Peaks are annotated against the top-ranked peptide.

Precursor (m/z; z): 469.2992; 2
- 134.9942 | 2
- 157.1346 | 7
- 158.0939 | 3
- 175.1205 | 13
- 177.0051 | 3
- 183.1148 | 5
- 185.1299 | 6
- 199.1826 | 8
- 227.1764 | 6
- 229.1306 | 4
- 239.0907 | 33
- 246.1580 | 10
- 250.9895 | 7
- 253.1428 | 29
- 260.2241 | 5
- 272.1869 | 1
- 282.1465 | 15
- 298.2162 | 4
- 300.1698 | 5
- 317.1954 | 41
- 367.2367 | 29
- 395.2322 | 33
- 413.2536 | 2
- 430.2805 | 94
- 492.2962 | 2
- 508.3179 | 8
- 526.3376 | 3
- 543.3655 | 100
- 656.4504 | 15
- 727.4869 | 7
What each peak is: 175.1205 -> y1+, 246.1580 -> y2+, 317.1954 -> y3+, 430.2805 -> y4+, 543.3655 -> y5+, 272.1869 -> y5++, 656.4504 -> y6+, 727.4869 -> y7+, 282.1465 -> b3+, 395.2322 -> b4+, 508.3179 -> b5+, 158.0939 -> y1-NH3+, 229.1306 -> y2-NH3+, 300.1698 -> y3-NH3+, 413.2536 -> y4-NH3+, 526.3376 -> y5-NH3+, 183.1148 -> a2+, 367.2367 -> a4+, 157.1346 -> internal AL-CO, 185.1299 -> internal AL, 199.1826 -> internal LL-CO, 227.1764 -> internal LL, 298.2162 -> internal ALL
Peptide: (-17.03)-QVALLLAAR
Posterior probability: 0.99
Not ruled out: nothing close
Chemical formula: C43H76N12O11; Theoretical neutral mass: 936.5757 Da; Mass error: +8.7 ppm; Protein: Tigger transposable element-derived protein 3 (TIGD3, Q6B0B8); Location: 260-268; Precursor neutral mass: 936.584 Da

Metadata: Species sampled: Homo sapiens. The digest was prepared with trypsin. Fragmentation used: HCD.